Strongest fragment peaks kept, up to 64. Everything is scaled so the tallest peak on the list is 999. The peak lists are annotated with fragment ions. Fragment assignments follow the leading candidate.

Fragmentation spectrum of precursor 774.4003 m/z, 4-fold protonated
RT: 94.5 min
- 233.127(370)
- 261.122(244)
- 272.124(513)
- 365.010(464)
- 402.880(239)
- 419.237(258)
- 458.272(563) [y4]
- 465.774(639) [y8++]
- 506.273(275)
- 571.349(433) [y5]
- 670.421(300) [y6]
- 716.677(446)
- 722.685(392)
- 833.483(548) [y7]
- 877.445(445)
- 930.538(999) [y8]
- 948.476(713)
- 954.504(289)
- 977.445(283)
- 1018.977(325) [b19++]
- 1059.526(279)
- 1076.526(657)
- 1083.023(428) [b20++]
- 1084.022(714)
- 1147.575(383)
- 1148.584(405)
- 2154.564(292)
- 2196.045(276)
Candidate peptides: {"DTNSKKMNLGVGAYRDDNGKPYVLPSVR": "uncertain"}

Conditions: Organisms in this study: Homo sapiens and Mus musculus. The sample was digested using trypsin. What were the spectra measured on? Q Exactive.